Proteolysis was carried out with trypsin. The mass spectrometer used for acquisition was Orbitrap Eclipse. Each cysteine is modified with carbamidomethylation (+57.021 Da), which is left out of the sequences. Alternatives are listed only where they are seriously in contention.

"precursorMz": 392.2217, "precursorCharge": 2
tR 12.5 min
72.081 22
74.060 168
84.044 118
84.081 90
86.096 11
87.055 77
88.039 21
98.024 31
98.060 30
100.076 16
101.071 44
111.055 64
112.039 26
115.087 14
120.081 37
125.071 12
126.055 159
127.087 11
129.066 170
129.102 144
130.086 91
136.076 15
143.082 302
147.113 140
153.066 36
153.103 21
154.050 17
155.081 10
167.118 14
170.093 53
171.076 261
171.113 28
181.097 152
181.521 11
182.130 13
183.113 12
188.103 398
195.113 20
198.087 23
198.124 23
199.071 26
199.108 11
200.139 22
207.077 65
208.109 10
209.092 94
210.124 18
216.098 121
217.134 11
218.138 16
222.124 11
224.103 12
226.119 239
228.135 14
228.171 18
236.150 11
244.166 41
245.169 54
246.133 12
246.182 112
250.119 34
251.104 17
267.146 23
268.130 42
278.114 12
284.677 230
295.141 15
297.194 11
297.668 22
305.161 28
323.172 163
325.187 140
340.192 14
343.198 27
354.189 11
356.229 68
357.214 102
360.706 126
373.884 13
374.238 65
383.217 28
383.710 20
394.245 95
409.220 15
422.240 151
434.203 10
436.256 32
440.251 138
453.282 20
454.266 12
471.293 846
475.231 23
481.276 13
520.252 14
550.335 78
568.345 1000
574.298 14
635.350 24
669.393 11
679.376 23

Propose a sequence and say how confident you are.
* NTPPQVK (secure)

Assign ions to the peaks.
72.081 [imm V], 74.060 [imm T], 84.044 [imm Q-NH3], 84.081 [imm K-NH3], 87.055 [a(1)], 101.071 [imm Q], 129.102 [y(1)-H2O], 130.086 [y(1)-NH3], 147.113 [y(1)], 167.118 [int. PP-CO], 171.113 [int. TP-CO], 181.097 [int. TP-H2O], 188.103 [a(2)], 195.113 [int. PP], 198.087 [b(2)-H2O], 198.124 [int. PQ-CO], 199.071 [b(2)-NH3], 199.108 [int. TP], 200.139 [int. QV-CO], 216.098 [b(2)], 226.119 [int. PQ], 228.135 [int. QV], 228.171 [y(2)-H2O], 236.150 [y(4)(2+)], 246.182 [y(2)], 284.677 [y(5)(2+)], 295.141 [b(3)-H2O], 323.172 [int. PPQ], 325.187 [int. PQV], 356.229 [y(3)-H2O], 357.214 [y(3)-NH3], 374.238 [y(3)], 383.217 [precursor-H2O(2+)], 383.710 [precursor-NH3(2+)], 422.240 [int. PPQV], 453.282 [y(4)-H2O], 454.266 [y(4)-NH3], 471.293 [y(4)], 520.252 [b(5)-H2O], 568.345 [y(5)], 669.393 [y(6)]

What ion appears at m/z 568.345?
The ion y(5) gives the peak at m/z 568.345; it corresponds to the last 5 residues (PPQVK), charge 1+.